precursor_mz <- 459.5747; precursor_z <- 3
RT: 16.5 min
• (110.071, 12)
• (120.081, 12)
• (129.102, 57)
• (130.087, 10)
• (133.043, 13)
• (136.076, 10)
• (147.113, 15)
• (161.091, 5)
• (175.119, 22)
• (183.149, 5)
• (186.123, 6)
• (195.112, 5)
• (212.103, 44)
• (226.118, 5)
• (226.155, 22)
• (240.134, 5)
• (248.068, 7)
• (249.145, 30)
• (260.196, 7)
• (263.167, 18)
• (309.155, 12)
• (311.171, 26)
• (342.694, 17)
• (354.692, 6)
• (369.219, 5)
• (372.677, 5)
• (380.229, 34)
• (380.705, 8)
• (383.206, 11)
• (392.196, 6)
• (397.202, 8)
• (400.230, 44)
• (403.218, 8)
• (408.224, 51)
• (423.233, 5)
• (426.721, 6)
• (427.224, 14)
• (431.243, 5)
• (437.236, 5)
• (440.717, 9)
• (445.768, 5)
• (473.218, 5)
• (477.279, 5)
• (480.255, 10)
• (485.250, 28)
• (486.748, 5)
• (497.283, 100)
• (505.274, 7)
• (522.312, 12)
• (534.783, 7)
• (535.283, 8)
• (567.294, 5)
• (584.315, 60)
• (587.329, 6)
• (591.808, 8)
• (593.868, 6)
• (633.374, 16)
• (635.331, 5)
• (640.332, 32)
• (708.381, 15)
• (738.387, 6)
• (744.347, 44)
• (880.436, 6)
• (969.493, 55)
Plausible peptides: {"PPNVPKC(cam)SPPQR": "near certain"}
Modifications: carbamidomethylation on C7
Precursor mass error: -0.6 ppm
Intensity explained: 72%
Bonds covered: 10 of 11
Measured neutral mass: 1375.702 Da
Order not shown by the fragments: P10-Q11
Marked peaks:
497.28: y4
584.32: y5
969.49: y8
408.22: b4
400.23: y3
212.10: internal PN
744.35: y6
380.23: a4
640.33: y11²⁺
249.15: y4²⁺
485.25: y8²⁺
311.17: internal PNV
226.16: internal PK
175.12: y1
633.37: b6
427.22: y11³⁺
133.04: imm. C(cam)
309.16: b3
383.21: y3-NH3
480.26: y4-NH3
440.72: b8²⁺
397.20: b7²⁺
591.81: y10²⁺
535.28: y9²⁺ 13C
534.78: y9²⁺
248.07: internal C(cam)S
505.27: b5
880.44: b8
473.22: internal PKC(cam)S
226.12: internal PQ
477.28: a5
195.11: b2
567.29: y5-NH3
372.68: y6²⁺

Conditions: Sample details: run type: standard. Fragmentation | HCD. Origin: chemical peptide synthesis.